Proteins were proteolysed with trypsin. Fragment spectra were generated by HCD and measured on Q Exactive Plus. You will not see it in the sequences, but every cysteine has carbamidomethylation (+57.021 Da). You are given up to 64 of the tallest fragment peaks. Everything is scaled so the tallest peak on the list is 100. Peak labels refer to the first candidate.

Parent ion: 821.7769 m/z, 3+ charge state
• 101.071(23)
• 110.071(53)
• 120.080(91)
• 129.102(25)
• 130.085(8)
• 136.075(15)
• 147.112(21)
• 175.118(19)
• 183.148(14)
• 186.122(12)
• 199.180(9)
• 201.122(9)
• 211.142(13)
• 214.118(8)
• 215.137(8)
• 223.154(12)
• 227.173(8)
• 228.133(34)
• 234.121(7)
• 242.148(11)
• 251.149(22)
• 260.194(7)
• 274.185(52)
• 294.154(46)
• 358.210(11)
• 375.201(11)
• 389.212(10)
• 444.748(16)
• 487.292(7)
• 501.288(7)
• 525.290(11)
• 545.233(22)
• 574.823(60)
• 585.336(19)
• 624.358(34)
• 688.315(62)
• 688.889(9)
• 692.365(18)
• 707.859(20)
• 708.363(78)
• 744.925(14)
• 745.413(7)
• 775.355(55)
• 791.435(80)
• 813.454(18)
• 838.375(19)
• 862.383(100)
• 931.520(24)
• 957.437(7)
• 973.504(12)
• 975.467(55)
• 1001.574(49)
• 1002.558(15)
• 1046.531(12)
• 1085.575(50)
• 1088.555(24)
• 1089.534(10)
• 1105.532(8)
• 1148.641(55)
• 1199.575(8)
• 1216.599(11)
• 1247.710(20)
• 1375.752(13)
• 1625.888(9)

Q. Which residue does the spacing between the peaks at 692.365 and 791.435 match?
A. Peak-to-peak difference 99.070; matches valine (V), residue mass 99.068.

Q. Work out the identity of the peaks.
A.
  101.07 imm(Q)
  110.07 imm(H)
  120.08 imm(F)
  175.12 y1
  183.15 int PI-CO
  199.18 int LL-CO
  201.12 int LS
  211.14 int PI
  227.17 int LL
  228.13 int VQ
  242.15 int QL
  274.19 y2
  358.21 int PIF
  375.20 int FVQ
  389.21 y3
  444.75 b9++
  501.29 b10++
  574.82 b11++
  585.34 int PIFVQ
  624.36 b12++
  688.32 y6
  692.37 b7
  744.93 b14++
  775.36 y7
  791.44 b8
  862.38 y8
  975.47 y9
  1001.57 b10
  1088.56 y10
  1148.64 b11
  1199.58 y11-NH3
  1216.60 y11
  1247.71 b12
  1375.75 b13

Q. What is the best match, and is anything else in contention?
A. VVIDHGAVPIFVQLLSSPSDDVR
Estimated confidence: secure

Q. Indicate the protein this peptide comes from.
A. Importin subunit alpha (AXG93_154s1720, A0A176VIB3), residues 153 to 175.

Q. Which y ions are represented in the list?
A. y1, y2, y3, y6, y7, y8, y9, y10 and y11.

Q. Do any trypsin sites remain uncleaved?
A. The peptide contains none.

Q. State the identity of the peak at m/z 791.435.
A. Ion b8 is the peak at m/z 791.435: the first 8 residues (VVIDHGAV), charge 1+.